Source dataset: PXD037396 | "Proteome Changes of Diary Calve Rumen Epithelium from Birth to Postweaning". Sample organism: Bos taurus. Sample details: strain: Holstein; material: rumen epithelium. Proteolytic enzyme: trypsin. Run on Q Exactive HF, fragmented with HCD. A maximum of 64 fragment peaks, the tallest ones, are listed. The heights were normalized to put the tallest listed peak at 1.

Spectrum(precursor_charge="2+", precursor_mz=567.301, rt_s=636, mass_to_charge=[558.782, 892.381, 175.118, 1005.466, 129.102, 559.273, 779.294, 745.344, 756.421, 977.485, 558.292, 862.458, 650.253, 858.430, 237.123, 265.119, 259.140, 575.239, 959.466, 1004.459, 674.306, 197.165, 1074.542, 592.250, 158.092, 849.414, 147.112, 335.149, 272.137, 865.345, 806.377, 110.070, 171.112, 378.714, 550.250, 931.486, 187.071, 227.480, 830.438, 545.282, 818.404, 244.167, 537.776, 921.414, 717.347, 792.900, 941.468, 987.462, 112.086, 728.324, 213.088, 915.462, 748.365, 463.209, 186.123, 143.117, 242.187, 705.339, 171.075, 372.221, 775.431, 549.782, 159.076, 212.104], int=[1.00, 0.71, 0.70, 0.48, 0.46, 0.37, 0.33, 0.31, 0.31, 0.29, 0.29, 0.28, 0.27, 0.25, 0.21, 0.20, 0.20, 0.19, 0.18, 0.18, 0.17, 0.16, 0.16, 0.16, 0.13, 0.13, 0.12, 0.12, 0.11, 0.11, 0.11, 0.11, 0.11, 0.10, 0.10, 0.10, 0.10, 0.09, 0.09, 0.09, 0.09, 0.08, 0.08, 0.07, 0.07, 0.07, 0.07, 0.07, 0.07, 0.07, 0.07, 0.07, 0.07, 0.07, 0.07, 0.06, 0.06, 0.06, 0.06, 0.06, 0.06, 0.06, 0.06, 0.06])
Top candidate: RDSSEVALTR (0.99)
Intensity explained: 42%
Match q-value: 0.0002
Protein match: Ladinin 1 (LAD1, A0A3S5ZP82)
Residues: 322-331
Protein's organism: Bos taurus
Stretches of unproven order: S4-E5
Annotation: 558.782: precursor-NH3^2; 175.118: y1; 745.344: b7; 977.485: y9; 558.292: precursor-H2O^2; 862.458: y8; 858.430: b8; 259.140: y2-NH3; 575.239: b5; 959.466: b9; 674.306: b6; 158.092: y1-NH3; 272.137: b2; 931.486: a9; 830.438: a8; 717.347: a7; 941.468: b9-H2O; 112.086: immonium R-NH3; 728.324: b7-NH3; 372.221: y3-NH3; 775.431: y7
Probably mixed in: KLLEGEEC[Carbamidomethyl]R (2+), giving 242.187: b2; 335.149: y2; 650.253: y5; 779.294: y6; 892.381: y7; 1005.466: y8